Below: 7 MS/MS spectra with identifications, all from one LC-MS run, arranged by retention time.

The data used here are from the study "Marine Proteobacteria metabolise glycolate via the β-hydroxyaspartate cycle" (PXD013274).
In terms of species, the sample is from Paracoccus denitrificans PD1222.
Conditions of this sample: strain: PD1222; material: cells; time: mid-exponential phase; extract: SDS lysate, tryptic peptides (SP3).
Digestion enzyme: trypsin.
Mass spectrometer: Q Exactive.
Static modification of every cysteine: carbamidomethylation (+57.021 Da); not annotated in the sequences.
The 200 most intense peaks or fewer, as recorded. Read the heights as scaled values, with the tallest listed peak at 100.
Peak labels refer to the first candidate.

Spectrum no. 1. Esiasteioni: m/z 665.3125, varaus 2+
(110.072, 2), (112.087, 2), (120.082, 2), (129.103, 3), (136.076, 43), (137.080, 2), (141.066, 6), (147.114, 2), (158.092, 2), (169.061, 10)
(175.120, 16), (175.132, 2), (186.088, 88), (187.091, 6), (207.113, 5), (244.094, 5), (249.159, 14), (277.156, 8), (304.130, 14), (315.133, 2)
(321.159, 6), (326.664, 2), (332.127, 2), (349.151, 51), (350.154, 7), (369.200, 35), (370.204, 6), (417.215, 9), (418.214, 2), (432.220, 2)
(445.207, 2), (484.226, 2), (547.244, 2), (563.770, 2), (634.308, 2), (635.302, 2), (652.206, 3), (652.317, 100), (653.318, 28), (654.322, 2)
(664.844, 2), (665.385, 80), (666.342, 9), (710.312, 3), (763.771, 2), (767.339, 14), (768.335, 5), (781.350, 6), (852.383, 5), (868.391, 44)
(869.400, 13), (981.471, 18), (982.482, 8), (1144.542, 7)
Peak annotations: 175.120 y(1) +R; 369.200 y(3) +GH; 484.226 y(4) +D; 652.317 y(6) +PA; 326.664 y(6)^2; 767.339 y(7) +D; 868.391 y(8) +T; 981.471 y(9) +L; 1144.542 y(10) +Y; 186.088 b(2) +AN; 349.151 b(3) +Y; 634.308 y(6)-H2O; 563.770 y(10)-H2O^2; 169.061 b(2)-NH3; 332.127 b(3)-NH3; 445.207 b(4)-NH3; 158.092 a(2); 321.159 a(3); 244.094 internal-ADG; 249.159 internal-YL-CO; 277.156 internal-YL; 110.072 immonium H; 112.087 immonium R-NH3; 136.076 immonium Y; 137.080 immonium Y iso1; 187.091 b(2) iso1; 350.154 b(3) iso1; 370.204 y(3) iso1; 653.318 y(6) iso1; 654.322 y(6) iso2; 768.335 y(7) iso1; 869.400 y(8) iso1; 982.482 y(9) iso1
Proposed sequence: ANYLTDPADGHR
Chance of being right: 0.99
Taxon: Paracoccus denitrificans
Stretches of unproven order: A1-N2, P7-A8, G10-H11

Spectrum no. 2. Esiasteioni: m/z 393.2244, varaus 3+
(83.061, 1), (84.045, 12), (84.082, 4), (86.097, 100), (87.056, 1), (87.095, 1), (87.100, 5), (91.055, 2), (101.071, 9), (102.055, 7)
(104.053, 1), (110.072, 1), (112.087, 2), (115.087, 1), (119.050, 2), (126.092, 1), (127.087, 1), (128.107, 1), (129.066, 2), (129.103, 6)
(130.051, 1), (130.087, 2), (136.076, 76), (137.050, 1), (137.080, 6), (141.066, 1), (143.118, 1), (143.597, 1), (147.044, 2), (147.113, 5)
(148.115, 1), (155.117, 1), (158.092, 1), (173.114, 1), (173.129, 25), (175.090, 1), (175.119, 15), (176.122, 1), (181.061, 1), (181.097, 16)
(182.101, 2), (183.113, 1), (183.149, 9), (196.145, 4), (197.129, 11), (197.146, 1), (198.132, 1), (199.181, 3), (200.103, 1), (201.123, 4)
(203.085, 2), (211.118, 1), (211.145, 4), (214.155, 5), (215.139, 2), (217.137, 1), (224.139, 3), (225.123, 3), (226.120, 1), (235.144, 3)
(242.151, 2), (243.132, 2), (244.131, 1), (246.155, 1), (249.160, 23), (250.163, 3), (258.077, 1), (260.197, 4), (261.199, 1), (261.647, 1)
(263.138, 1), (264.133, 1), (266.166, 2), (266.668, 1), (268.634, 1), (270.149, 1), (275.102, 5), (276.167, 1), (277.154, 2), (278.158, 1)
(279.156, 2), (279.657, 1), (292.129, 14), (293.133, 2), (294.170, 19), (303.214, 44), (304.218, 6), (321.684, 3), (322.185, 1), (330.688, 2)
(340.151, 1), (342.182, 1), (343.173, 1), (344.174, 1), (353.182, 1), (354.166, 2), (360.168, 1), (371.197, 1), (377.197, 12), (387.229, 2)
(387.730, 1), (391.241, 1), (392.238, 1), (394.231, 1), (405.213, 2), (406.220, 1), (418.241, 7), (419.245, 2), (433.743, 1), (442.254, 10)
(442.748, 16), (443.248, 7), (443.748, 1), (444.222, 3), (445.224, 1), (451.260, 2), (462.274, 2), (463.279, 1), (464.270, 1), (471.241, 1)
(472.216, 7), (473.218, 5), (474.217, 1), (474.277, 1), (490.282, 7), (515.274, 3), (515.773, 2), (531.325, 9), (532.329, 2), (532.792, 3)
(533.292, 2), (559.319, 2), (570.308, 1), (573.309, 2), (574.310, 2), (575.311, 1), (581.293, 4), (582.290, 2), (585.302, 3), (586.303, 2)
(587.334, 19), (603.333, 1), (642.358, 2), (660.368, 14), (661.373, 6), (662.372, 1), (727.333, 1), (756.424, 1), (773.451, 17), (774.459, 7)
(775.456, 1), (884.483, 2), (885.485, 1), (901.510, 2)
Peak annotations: 175.119 y(1) +R; 303.214 y(2) +K; 418.241 y(3) +D; 531.325 y(4) +L; 266.166 y(4)^2; 660.368 y(5) +E; 330.688 y(5)^2; 773.451 y(6) +L; 387.229 y(6)^2; 901.510 y(7) +Q; 451.260 y(7)^2; 532.792 y(8)^2 +Y; 277.154 b(2) +LY; 405.213 b(3) +Q; 158.092 y(1)-NH3; 143.597 y(2)-NH3^2; 642.358 y(5)-H2O; 321.684 y(5)-H2O^2; 756.424 y(6)-NH3; 884.483 y(7)-NH3; 442.254 y(7)-H2O^2; 442.748 y(7)-NH3^2; 249.160 a(2); 214.155 internal-QL-CO; 215.139 internal-LE-CO; 225.123 internal-LE-H2O; 242.151 internal-QL; 243.132 internal-LE; 244.131 internal-DK; 264.133 internal-YQ-CO; 292.129 internal-YQ; 84.045 immonium E-H2O; 84.082 immonium K-NH3; 86.097 immonium L/I; 101.071 immonium Q; 102.055 immonium E; 112.087 immonium R-NH3; 136.076 immonium Y; 87.100 immonium L/I iso1; 137.080 immonium Y iso1; 176.122 y(1) iso1; 250.163 a(2) iso1; 266.668 y(4)^2 iso1; 278.158 b(2) iso1; 293.133 internal-YQ iso1; 304.218 y(2) iso1; 322.185 y(5)-H2O^2 iso1; 387.730 y(6)^2 iso1; 406.220 b(3) iso1; 419.245 y(3) iso1; 443.248 y(7)-NH3^2 iso1; 443.748 y(7)-NH3^2 iso2; 532.329 y(4) iso1; 533.292 y(8)^2 iso1; 661.373 y(5) iso1; 662.372 y(5) iso2; 774.459 y(6) iso1; 775.456 y(6) iso2; 885.485 y(7)-NH3 iso1
Proposed sequence: LYQLELDKR
Chance of being right: 0.99
Taxon: Paracoccus denitrificans
Stretches of unproven order: none

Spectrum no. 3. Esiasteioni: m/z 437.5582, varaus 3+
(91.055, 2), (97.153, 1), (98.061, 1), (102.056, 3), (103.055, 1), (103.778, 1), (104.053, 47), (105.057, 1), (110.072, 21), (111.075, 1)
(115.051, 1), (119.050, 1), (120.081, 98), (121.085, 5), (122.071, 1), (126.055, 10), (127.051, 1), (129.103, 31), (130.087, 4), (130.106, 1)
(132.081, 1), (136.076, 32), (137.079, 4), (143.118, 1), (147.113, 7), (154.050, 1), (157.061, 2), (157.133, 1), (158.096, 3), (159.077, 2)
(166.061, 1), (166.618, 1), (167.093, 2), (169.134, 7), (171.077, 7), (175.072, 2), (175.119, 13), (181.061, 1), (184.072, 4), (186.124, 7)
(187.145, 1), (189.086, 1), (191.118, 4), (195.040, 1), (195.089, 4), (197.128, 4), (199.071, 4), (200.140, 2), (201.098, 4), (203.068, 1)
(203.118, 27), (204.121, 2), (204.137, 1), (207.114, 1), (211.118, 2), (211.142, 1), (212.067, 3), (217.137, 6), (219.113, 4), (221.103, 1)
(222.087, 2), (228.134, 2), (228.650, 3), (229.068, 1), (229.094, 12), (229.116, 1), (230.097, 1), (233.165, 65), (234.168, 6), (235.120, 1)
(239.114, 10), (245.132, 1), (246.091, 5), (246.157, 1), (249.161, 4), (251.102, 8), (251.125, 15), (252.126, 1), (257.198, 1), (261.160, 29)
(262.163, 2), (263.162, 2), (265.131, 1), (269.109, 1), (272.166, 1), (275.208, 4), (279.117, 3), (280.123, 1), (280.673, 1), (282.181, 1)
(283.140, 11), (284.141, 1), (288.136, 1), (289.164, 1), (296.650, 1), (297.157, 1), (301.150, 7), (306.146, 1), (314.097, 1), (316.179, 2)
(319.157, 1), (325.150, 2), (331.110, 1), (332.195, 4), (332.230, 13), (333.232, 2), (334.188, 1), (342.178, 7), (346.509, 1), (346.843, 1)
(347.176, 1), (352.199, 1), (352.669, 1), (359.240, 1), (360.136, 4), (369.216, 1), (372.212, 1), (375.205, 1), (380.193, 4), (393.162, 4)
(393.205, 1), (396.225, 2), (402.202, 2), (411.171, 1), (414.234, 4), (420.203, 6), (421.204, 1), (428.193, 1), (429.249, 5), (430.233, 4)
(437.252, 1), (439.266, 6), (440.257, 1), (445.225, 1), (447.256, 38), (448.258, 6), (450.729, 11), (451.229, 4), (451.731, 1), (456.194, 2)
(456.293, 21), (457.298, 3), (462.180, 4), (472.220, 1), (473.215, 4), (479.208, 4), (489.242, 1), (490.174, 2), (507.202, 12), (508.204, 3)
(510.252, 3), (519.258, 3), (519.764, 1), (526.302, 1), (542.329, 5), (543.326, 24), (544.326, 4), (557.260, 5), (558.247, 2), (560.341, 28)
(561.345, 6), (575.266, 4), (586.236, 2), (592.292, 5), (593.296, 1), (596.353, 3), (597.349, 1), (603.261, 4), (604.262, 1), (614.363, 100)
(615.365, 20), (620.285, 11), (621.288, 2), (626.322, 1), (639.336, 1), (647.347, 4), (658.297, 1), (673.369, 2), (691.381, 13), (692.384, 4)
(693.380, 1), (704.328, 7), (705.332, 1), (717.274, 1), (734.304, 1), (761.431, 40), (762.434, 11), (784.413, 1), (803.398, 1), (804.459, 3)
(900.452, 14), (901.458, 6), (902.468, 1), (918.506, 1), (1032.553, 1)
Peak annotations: 147.113 y(1) +K; 275.208 y(2) +K; 332.230 y(3) +G; 166.618 y(3)^2; 447.256 y(4) +D; 560.341 y(5) +I; 280.673 y(5)^2; 691.381 y(6) +M; 804.459 y(7) +L; 918.506 y(8) +N; 1032.553 y(9) +N; 279.117 b(2) +FM; 393.162 b(3) +N; 507.202 b(4) +N; 620.285 b(5) +L; 129.103 y(1)-H2O; 130.087 y(1)-NH3; 257.198 y(2)-H2O; 429.249 y(4)-H2O; 430.233 y(4)-NH3; 542.329 y(5)-H2O; 673.369 y(6)-H2O; 490.174 b(4)-NH3; 603.261 b(5)-NH3; 734.304 b(6)-NH3; 251.125 a(2); 479.208 a(4); 592.292 a(5); 301.150 internal-DGK; 342.178 internal-NNL; 360.136 internal-MNN; 414.234 internal-IDGK; 473.215 internal-MNNL; 104.053 immonium M; 120.081 immonium F; 105.057 immonium M iso1; 121.085 immonium F iso1; 130.106 y(1)-H2O iso1; 252.126 a(2) iso1; 280.123 b(2) iso1; 333.232 y(3) iso1; 448.258 y(4) iso1; 508.204 b(4) iso1; 561.345 y(5) iso1; 593.296 a(5) iso1; 604.262 b(5)-NH3 iso1; 621.288 b(5) iso1; 692.384 y(6) iso1
Proposed sequence: FMNNLMIDGKK
Chance of being right: 0.99
Taxon: Paracoccus denitrificans
Stretches of unproven order: F1-M2
Apparently also in the isolation window: IFASPLAR, charge 2, m/z 437.76; its peaks: 175.119 y(1); 246.157 y(2); 261.160 b(2); 332.195 b(3); 359.240 y(3); 456.293 y(4); 543.326 y(5); 614.363 y(6); 761.431 y(7)

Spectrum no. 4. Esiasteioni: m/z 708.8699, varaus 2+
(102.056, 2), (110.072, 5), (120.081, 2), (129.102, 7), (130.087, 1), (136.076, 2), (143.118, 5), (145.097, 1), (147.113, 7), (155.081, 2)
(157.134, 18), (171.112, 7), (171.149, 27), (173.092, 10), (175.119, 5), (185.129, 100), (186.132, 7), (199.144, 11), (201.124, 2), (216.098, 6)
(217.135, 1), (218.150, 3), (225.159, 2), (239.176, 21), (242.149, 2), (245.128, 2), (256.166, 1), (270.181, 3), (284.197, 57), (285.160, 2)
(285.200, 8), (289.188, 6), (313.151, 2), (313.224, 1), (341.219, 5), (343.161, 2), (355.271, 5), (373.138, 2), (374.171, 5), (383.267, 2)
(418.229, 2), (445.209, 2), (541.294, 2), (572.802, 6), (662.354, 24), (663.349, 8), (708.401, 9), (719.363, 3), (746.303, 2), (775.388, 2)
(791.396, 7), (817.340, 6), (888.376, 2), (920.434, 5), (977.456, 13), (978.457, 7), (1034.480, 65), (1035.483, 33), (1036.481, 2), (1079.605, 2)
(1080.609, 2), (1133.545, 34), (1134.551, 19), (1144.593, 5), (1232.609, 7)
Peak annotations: 147.113 y(1) +K; 218.150 y(2) +A; 289.188 y(3) +A; 418.229 y(4) +E; 662.354 y(6) +PF; 791.396 y(7) +E; 920.434 y(8) +E; 977.456 y(9) +G; 1034.480 y(10) +G; 1133.545 y(11) +V; 1232.609 y(12) +V; 185.129 b(2) +IA; 284.197 b(3) +V; 383.267 b(4) +V; 129.102 y(1)-H2O; 130.087 y(1)-NH3; 201.124 y(2)-NH3; 157.134 a(2); 355.271 a(4); 143.118 internal-AV-CO; 171.112 internal-AV; 171.149 internal-VV-CO; 199.144 internal-VV; 217.135 internal-PF-CO; 245.128 internal-PF; 256.166 internal-VVG; 270.181 internal-AVV; 343.161 internal-VGGE; 373.138 internal-GGEE; 374.171 internal-EPF; 445.209 internal-PFEA; 102.056 immonium E; 120.081 immonium F; 186.132 b(2) iso1; 285.200 b(3) iso1; 978.457 y(9) iso1; 1035.483 y(10) iso1; 1036.481 y(10) iso2; 1134.551 y(11) iso1
Proposed sequence: IAVVGGEEPFEAAK
Chance of being right: 0.99
Taxon: Paracoccus denitrificans
Stretches of unproven order: I1-A2, P9-F10

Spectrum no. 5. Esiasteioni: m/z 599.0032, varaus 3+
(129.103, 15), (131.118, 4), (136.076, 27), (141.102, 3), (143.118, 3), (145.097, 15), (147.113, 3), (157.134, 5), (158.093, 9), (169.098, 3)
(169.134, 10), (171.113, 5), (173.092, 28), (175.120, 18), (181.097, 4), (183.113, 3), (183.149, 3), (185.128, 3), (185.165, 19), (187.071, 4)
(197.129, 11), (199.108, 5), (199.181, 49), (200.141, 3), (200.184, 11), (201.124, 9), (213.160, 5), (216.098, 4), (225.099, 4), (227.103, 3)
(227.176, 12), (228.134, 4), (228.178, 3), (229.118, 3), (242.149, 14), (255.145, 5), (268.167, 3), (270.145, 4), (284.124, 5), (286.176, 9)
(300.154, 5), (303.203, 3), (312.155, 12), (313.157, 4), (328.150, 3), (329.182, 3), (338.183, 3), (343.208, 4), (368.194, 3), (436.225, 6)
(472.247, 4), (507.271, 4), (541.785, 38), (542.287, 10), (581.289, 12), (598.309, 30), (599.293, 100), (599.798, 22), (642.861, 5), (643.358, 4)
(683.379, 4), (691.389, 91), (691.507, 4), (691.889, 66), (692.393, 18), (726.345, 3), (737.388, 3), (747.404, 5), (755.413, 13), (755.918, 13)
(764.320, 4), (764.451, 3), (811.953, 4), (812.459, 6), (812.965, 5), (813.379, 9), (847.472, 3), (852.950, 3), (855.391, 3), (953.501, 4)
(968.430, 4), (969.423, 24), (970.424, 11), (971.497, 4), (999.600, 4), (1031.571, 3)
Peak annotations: 175.120 y(1) +R; 436.225 y(4) +FGG; 507.271 y(5) +A; 1031.571 y(11); 642.861 y(13)^2 +PR; 691.389 y(14)^2 +P; 755.413 y(15)^2 +Q; 811.953 y(16)^2 +L; 847.472 y(17)^2 +A; 173.092 b(2) +TA; 286.176 b(3) +L; 764.451 b(7); 158.093 y(1)-NH3; 268.167 b(3)-H2O; 747.404 b(7)-NH3; 145.097 a(2); 643.358 y(13)^2 iso1; 691.889 y(14)^2 iso1; 692.393 y(14)^2 iso2; 755.918 y(15)^2 iso1; 812.459 y(16)^2 iso1; 812.965 y(16)^2 iso2
Proposed sequence: TALQPPRPGGVTLAFGGR
Chance of being right: 0.99
Taxon: Paracoccus denitrificans
Stretches of unproven order: P6-R7, P8-L13, F15-G17

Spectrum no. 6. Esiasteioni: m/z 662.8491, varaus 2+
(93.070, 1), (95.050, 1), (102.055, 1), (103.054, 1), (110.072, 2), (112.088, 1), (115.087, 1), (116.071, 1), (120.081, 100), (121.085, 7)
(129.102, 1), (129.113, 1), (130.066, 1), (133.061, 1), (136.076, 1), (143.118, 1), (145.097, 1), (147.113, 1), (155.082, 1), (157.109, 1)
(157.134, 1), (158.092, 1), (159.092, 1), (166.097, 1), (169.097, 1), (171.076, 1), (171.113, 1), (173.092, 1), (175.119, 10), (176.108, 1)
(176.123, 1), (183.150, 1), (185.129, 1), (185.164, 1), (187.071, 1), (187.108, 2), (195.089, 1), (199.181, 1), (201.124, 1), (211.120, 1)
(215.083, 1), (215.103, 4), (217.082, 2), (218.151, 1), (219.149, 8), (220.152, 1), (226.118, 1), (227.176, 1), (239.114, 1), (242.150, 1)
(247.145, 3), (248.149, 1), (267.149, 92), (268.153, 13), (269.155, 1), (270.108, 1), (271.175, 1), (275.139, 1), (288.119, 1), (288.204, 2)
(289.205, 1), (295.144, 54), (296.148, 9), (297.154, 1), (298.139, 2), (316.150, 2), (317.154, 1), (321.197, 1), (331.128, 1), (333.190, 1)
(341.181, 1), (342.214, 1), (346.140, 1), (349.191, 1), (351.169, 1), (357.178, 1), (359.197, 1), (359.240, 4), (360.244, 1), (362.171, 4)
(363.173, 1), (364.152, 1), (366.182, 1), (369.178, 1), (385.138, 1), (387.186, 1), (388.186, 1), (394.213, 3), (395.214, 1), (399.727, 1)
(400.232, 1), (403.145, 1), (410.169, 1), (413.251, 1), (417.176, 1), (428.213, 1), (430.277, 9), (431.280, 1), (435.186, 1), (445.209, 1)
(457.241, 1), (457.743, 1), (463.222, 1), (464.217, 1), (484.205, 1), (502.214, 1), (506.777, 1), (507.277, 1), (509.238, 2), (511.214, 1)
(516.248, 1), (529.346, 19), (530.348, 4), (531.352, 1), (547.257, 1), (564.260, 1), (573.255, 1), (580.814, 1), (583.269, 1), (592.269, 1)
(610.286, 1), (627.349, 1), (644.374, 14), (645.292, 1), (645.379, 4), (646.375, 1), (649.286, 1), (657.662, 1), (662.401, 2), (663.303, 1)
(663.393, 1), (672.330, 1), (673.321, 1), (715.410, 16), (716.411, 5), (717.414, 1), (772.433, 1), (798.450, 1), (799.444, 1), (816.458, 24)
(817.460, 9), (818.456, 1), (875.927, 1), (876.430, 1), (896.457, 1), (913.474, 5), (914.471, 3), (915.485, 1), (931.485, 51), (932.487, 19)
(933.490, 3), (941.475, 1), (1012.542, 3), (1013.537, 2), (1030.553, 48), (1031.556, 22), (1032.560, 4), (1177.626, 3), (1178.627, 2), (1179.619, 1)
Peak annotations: 175.119 y(1) +R; 288.204 y(2) +I; 359.240 y(3) +A; 430.277 y(4) +A; 529.346 y(5) +V; 644.374 y(6) +D; 715.410 y(7) +A; 816.458 y(8) +T; 931.485 y(9) +D; 1030.553 y(10) +V; 1177.626 y(11) +F; 295.144 b(2) +FF; 394.213 b(3) +V; 509.238 b(4) +D; 610.286 b(5) +T; 157.109 y(1)-H2O; 158.092 y(1)-NH3; 271.175 y(2)-NH3; 342.214 y(3)-NH3; 413.251 y(4)-NH3; 627.349 y(6)-NH3; 798.450 y(8)-H2O; 399.727 y(8)-H2O^2; 913.474 y(9)-H2O; 457.241 y(9)-H2O^2; 1012.542 y(10)-H2O; 506.777 y(10)-H2O^2; 267.149 a(2); 143.118 internal-VA-CO; 145.097 internal-TA-CO; 155.082 internal-TA-H2O; 157.134 internal-AI-CO; 171.113 internal-VA; 173.092 internal-TA; 185.129 internal-AI; 187.071 internal-AD; 187.108 internal-VD-CO; 215.103 internal-VD; 217.082 internal-DT; 219.149 internal-FV-CO; 242.150 internal-VAA; 247.145 internal-FV; 270.108 internal-DTA-H2O; 288.119 internal-DTA; 298.139 internal-VDT-H2O; 316.150 internal-VDT; 357.178 internal-ADVA; 362.171 internal-FVD; 387.186 internal-VDTA; 403.145 internal-DTAD; 463.222 internal-FVDT; 112.088 immonium R-NH3; 120.081 immonium F; 129.113 immonium R; 121.085 immonium F iso1; 176.123 y(1) iso1; 220.152 internal-FV-CO iso1; 248.149 internal-FV iso1; 268.153 a(2) iso1; 269.155 a(2) iso2; 289.205 y(2) iso1; 296.148 b(2) iso1; 297.154 b(2) iso2; 317.154 internal-VDT iso1; 360.244 y(3) iso1; 363.173 internal-FVD iso1; 388.186 internal-VDTA iso1; 395.214 b(3) iso1; 431.280 y(4) iso1; 457.743 y(9)-H2O^2 iso1; 507.277 y(10)-H2O^2 iso1; 530.348 y(5) iso1; 531.352 y(5) iso2; 645.379 y(6) iso1; 716.411 y(7) iso1; 717.414 y(7) iso2; 817.460 y(8) iso1; 914.471 y(9)-H2O iso1; 932.487 y(9) iso1; 933.490 y(9) iso2; 1013.537 y(10)-H2O iso1; 1031.556 y(10) iso1; 1032.560 y(10) iso2; 1178.627 y(11) iso1
Proposed sequence: FFVDTADVAAIR
Chance of being right: 0.99
Taxon: Paracoccus denitrificans
Stretches of unproven order: none

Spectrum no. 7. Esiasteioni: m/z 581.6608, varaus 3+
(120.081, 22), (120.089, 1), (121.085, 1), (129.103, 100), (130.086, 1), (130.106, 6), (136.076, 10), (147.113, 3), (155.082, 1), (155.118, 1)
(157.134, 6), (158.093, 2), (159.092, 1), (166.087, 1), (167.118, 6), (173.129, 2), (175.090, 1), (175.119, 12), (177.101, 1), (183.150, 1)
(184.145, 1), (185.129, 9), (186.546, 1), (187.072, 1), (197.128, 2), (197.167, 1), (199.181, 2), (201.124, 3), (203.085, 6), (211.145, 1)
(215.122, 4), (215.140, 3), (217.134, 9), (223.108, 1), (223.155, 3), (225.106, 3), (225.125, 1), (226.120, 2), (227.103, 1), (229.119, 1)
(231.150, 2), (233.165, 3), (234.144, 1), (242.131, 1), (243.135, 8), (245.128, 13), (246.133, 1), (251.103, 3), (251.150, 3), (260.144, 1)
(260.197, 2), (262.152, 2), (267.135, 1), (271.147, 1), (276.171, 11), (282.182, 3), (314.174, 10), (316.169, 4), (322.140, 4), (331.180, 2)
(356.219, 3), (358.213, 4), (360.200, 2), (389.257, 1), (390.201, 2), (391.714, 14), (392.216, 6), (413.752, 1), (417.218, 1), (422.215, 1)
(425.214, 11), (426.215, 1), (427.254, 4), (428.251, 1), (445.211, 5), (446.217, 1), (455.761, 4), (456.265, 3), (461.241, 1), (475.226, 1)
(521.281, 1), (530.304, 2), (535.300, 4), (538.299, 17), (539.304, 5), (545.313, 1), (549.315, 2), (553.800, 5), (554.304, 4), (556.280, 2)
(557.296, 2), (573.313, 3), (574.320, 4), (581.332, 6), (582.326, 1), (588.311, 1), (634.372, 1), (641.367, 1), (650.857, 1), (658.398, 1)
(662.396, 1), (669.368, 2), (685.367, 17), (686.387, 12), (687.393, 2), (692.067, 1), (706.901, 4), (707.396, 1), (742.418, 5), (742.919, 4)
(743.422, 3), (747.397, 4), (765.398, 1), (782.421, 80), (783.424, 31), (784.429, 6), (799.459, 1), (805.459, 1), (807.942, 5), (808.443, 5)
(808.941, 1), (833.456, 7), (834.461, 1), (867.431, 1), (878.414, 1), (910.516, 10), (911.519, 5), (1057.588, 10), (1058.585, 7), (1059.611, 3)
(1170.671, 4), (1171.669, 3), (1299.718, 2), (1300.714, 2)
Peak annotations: 175.119 y(1) +R; 262.152 y(2) +S; 425.214 y(3) +Y; 538.299 y(4) +I; 685.367 y(5) +F; 782.421 y(6) +P; 391.714 y(6)^2; 910.516 y(7) +K; 455.761 y(7)^2; 1057.588 y(8) +F; 1170.671 y(9) +L; 1299.718 y(10) +E; 706.901 y(11)^2 +L; 742.418 y(12)^2 +A; 807.942 y(13)^2 +M; 260.144 b(2) +KM; 331.180 b(3) +A; 573.313 b(5) +LE; 686.387 b(6) +L; 833.456 b(7) +F; 158.093 y(1)-NH3; 245.128 y(2)-NH3; 765.398 y(6)-NH3; 242.131 b(2)-H2O; 556.280 b(5)-NH3; 669.368 b(6)-NH3; 545.313 a(5); 658.398 a(6); 157.134 internal-AL-CO; 175.090 internal-MA-CO; 185.129 internal-AL; 203.085 internal-MA; 215.140 internal-LE-CO; 223.108 internal-YS-CO; 225.125 internal-LE-H2O; 243.135 internal-LE; 251.103 internal-YS; 276.171 internal-FK; 314.174 internal-ALE; 316.169 internal-MAL; 356.219 internal-LEL; 358.213 internal-PFI; 389.257 internal-LFK; 390.201 internal-ELF; 427.254 internal-ALEL; 445.211 internal-MALE; 120.081 immonium F; 136.076 immonium Y; 121.085 immonium F iso1; 246.133 y(2)-NH3 iso1; 392.216 y(6)^2 iso1; 426.215 y(3) iso1; 446.217 internal-MALE iso1; 456.265 y(7)^2 iso1; 539.304 y(4) iso1; 687.393 b(6) iso1; 742.919 y(12)^2 iso1; 743.422 y(12)^2 iso2; 783.424 y(6) iso1; 784.429 y(6) iso2; 808.443 y(13)^2 iso1; 808.941 y(13)^2 iso2; 834.461 b(7) iso1; 911.519 y(7) iso1; 1058.585 y(8) iso1; 1171.669 y(9) iso1; 1300.714 y(10) iso1
Proposed sequence: KMALELFKPFIYSR
Chance of being right: 0.99
Taxon: Paracoccus denitrificans
Stretches of unproven order: none